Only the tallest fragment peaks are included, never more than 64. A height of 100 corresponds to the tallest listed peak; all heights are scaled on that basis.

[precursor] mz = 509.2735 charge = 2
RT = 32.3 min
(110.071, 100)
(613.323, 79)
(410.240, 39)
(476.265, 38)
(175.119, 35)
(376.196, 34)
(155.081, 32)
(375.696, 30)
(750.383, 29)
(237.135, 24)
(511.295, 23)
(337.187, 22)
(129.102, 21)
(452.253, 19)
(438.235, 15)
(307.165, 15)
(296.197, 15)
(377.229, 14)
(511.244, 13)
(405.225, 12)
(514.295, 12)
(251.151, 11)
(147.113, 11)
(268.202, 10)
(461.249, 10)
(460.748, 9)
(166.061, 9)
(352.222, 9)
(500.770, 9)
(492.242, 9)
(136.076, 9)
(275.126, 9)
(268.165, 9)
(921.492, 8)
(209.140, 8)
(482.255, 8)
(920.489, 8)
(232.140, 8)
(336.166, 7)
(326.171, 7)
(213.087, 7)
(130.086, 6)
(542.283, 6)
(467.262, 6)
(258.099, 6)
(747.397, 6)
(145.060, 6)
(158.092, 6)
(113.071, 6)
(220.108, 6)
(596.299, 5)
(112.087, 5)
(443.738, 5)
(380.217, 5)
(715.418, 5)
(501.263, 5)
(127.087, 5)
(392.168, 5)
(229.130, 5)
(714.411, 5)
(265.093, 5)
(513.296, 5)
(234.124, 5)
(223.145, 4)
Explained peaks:
  110.071 immonium H
  613.323 y5
  476.265 y4
  175.119 y1
  155.081 b2
  375.696 y6²⁺
  750.383 y6
  237.135 int HV
  307.165 y5²⁺
  377.229 a4
  405.225 b4
  251.151 int IH
  461.249 y8²⁺ 13C
  460.748 y8²⁺
  275.126 int HH
  268.165 b3
  921.492 y8 13C
  209.140 int HV-CO
  920.489 y8
  542.283 b5
  158.092 y1-NH3
  596.299 y5-NH3
  112.087 immonium R-NH3
  127.087 a2
  229.130 y2-NH3
Plausible peptides:
1) PGIHHVMAR (confidence 0.99)
PTMs: none
Elemental formula: C44H72N16O10S
Calculated mass: 1016.5338 Da
Precursor mass error: -1.3 ppm
Species: Dehalobacter restrictus

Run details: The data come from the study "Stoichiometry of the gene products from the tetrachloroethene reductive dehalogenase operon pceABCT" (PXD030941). The specimen is from Dehalobacter restrictus. Cleaved with trypsin. Data were collected with HCD fragmentation on Orbitrap Exploris 480.